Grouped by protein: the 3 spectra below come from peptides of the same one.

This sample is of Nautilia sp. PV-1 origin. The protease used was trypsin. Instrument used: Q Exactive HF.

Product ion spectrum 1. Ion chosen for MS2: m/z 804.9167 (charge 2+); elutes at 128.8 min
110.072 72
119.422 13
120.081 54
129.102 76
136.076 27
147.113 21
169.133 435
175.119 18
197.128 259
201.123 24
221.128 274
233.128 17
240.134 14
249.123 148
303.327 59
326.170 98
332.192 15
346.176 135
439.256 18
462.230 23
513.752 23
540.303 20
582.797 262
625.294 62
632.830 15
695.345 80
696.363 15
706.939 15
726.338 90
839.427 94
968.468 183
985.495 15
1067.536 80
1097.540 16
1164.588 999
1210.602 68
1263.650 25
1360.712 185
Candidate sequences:
* TFPVPVEITYGTER (prob. 99%)
Labelled peaks: 120.081 F immonium, 136.076 Y immonium, 169.133 internal PV-CO, 175.119 y1, 197.128 internal PV, 221.128 a2, 249.123 b2, 326.170 internal PVE, 346.176 b3, 439.256 internal PVEI, 462.230 y4, 540.303 internal PVEIT, 582.797 y10^2, 625.294 y5, 726.338 y6, 839.427 y7, 968.468 y8, 1067.536 y9, 1164.588 y10, 1263.650 y11, 1360.712 y12

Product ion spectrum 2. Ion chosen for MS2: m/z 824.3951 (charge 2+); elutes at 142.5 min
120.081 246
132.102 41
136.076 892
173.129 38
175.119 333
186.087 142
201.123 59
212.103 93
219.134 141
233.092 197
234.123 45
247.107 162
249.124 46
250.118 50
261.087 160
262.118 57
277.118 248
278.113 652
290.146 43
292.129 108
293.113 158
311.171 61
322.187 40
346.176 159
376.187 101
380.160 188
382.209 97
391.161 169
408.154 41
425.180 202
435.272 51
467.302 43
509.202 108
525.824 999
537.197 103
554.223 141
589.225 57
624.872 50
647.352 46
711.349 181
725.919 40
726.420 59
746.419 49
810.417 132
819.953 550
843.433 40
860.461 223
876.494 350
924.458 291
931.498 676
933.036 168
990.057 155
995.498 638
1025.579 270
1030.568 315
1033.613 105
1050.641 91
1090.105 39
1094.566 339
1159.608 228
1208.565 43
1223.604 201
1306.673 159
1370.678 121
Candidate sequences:
* YNFEVANVEM[Oxidation]LFR (prob. 99%)
Labelled peaks: 120.081 F immonium, 136.076 Y immonium, 175.119 y1, 186.087 internal AN, 234.123 internal NF-CO, 249.124 internal FE-CO, 250.118 a2, 261.087 b2-NH3, 262.118 internal NF, 277.118 internal FE, 278.113 b2, 322.187 y2, 376.187 internal FEV, 391.161 internal NFE, 408.154 b3-NH3, 425.180 b3, 435.272 y3, 537.197 b4-NH3, 554.223 b4, 647.352 y5-CH4SO, 711.349 y5, 746.419 y6-CH4SO, 810.417 y6, 860.461 y7-CH4SO, 924.458 y7, 931.498 y8-CH4SO, 995.498 y8, 1030.568 y9-CH4SO, 1094.566 y9, 1159.608 y10-CH4SO, 1223.604 y10, 1306.673 y11-CH4SO, 1370.678 y11

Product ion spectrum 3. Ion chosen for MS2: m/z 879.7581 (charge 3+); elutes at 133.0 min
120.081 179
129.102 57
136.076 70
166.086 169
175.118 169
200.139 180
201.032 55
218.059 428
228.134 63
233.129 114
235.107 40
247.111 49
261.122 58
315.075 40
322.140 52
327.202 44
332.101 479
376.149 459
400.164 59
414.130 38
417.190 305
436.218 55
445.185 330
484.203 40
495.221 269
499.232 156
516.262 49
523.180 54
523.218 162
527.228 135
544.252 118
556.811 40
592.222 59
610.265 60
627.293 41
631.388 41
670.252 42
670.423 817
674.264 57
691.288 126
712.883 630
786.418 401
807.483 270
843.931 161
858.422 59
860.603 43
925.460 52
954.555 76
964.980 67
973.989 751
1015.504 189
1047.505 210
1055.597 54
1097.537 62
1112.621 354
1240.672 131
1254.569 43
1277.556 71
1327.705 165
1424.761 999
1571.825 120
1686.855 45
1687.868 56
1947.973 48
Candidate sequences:
* GC[Carbamidomethyl]NIVM[Oxidation]PYDFPSGAGTFHPATLLR (prob. 99%)
Labelled peaks: 120.081 F immonium, 136.076 Y immonium, 175.118 y1, 200.139 internal NI-CO, 218.059 b2, 228.134 internal NI, 233.129 internal PY-CO, 247.111 internal VM[Oxidation], 261.122 internal PY, 315.075 b3-NH3, 327.202 y6-NH3^2, 332.101 b3, 376.149 internal PYD, 417.190 a4, 445.185 b4, 516.262 a5, 523.180 internal M[Oxidation]PYD, 523.218 internal PYDF, 527.228 b5-NH3, 544.252 b5, 556.811 y10^2, 627.293 b6-CH4SO, 670.423 y6, 674.264 b6-NH3, 691.288 b6, 712.883 y14^2, 786.418 y15^2, 807.483 y7, 843.931 y16^2, 858.422 p-CH4SO^3, 925.460 y17^2, 954.555 y8, 964.980 y18-H2O^2, 973.989 y18^2, 1015.504 y19-CH4SO^2, 1047.505 y19^2, 1055.597 y9, 1112.621 y10, 1240.672 y12, 1327.705 y13, 1424.761 y14, 1571.825 y15, 1686.855 y16, 1687.868 y16 iso1

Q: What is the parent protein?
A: Glycine--tRNA ligase alpha subunit (glyQ, B9L661, Nautilia profundicola).

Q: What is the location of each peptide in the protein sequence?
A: GCNIVMPYDFPSGAGTFHPATLLR (18-41), TFPVPVEITYGTER (150-163), YNFEVANVEMLFR (199-211).

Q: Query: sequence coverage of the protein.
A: 51 of its 280 residues (18%).